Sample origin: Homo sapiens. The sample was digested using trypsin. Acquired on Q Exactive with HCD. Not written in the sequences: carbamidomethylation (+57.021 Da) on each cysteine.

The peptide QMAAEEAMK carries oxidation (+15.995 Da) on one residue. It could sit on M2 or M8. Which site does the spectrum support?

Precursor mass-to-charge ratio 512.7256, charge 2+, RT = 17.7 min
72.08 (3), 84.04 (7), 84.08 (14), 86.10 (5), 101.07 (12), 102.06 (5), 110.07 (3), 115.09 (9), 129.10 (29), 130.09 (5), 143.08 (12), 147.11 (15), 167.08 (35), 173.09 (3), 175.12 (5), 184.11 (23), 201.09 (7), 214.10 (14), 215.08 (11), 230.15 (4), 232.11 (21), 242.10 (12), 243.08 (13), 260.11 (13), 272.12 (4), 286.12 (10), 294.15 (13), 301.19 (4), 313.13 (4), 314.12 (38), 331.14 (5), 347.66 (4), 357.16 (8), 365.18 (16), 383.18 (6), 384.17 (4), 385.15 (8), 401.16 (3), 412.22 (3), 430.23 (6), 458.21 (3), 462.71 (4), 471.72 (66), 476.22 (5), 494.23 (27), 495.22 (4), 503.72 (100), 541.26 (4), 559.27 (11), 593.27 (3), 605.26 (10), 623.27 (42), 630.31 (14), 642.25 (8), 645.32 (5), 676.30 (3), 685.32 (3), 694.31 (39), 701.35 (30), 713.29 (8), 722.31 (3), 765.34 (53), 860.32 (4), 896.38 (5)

The modification is assigned to M8: QMAAEEAM(+15.99)K. Agreement with y5 at 623.27, y6 at 694.31 and y7 at 765.34 is found for M8 but not for M2.

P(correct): 0.99
Assigned peaks: 84.04 imm. E-18; 84.08 imm. K-17; 101.07 a1; 102.06 imm. E; 115.09 AA-28 internal; 129.10 y1-18; 130.09 y1-17; 143.08 AA internal; 147.11 y1; 173.09 AE-28 internal; 201.09 AE internal; 230.15 y2-64; 232.11 a2; 242.10 b2-18; 243.08 b2-17; 260.11 b2; 272.12 AAE internal; 294.15 y2; 301.19 y3-64; 313.13 b3-18; 314.12 b3-17; 331.14 b3; 347.66 y6^2; 365.18 y3; 383.18 y7^2; 384.17 b4-18; 385.15 b4-17; 401.16 AAEE internal; 430.23 y4-64; 476.22 y4-18; 494.23 y4; 503.72 precursor-18^2; 559.27 y5-64; 605.26 y5-18; 623.27 y5; 630.31 y6-64; 642.25 b6-18; 676.30 y6-18; 694.31 y6; 701.35 y7-64; 713.29 b7-18; 765.34 y7; 860.32 b8-18; 896.38 y8